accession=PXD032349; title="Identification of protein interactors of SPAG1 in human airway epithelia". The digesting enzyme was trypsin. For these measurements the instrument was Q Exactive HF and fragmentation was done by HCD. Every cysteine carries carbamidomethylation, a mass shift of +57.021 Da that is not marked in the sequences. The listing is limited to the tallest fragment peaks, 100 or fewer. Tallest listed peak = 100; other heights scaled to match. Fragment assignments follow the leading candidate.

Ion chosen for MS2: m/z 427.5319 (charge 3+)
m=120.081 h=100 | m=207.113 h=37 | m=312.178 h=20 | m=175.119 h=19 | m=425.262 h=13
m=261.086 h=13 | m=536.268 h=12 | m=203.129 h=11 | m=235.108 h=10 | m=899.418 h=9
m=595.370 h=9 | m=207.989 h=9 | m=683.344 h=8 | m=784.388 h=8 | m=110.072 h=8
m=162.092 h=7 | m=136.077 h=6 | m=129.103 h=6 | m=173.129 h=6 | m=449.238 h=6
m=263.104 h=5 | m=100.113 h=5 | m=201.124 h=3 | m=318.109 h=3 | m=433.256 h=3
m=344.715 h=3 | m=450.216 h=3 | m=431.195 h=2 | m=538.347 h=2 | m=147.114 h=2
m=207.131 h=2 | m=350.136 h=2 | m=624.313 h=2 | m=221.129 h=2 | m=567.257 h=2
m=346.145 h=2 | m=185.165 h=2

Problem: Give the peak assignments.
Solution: 110.072 imm(H); 120.081 imm(F); 175.119 y1+; 207.113 a2+; 235.108 b2+; 263.104 FD internal; 312.178 y2+; 350.136 SFD internal; 449.238 y3+; 450.216 y7++; 536.268 y4+; 567.257 y9++; 683.344 y5+; 784.388 y6+; 899.418 y7+

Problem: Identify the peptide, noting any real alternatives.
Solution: FSFDTFSHHR [very strong, 99%]

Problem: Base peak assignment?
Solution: m/z 120.081 is identified as imm(F), representing the immonium ion of phenylalanine.

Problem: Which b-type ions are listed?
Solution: b2.